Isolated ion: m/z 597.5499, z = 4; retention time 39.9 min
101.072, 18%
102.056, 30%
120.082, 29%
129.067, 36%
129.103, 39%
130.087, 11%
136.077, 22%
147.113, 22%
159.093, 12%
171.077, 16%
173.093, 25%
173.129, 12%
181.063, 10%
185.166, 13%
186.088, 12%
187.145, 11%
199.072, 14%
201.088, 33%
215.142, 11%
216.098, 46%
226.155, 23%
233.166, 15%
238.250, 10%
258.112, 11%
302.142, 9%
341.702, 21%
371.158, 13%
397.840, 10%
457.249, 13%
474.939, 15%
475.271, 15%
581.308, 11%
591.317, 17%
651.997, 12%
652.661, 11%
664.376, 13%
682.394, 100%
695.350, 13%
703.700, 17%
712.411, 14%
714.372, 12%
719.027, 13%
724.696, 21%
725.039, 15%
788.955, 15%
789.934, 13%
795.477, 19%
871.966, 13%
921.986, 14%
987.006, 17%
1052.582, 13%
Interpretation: TNAEETWKM(+15.99)VEQELPKYFK
Confidence: very high, 99%
Chemical formula: C108H163N25O34S | Bond coverage: 10 of 18 | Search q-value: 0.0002 | Order not fixed by the main ion series: T1-N2, A3-E5, W7-K8, M9-V10, Q12-E13, P15-K16, Y17-F18
Labelled peaks: 101.072 = imm. Q; 102.056 = imm. E; 120.082 = imm. F; 129.103 = y1-H2O; 130.087 = y1-NH3; 136.077 = imm. Y; 147.113 = y1; 159.093 = imm. W; 173.093 = int AE-CO; 186.088 = int NA; 199.072 = b2-NH3; 201.088 = int AE; 216.098 = b2; 226.155 = int PK; 258.112 = int EQ; 341.702 = y5++; 457.249 = y3; 581.308 = y13+++; 591.317 = y9++; 682.394 = y5; 714.372 = y11++; 724.696 = y17+++; 795.477 = y6; 921.986 = y14++; 1052.582 = y8

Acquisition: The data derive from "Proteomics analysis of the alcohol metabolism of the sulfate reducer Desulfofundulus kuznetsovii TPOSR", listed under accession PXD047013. Taxonomy: Desulfofundulus sp. TPOSR. Sample conditions: strain: TPOSR (DSM 110707); genome: GCF_011393055.1; material: cells; treatment: lactate (20 mM) as electron donor; time: mid-exponential phase. Protease used: trypsin. For these measurements the instrument was Orbitrap Exploris 480 and fragmentation was done by HCD.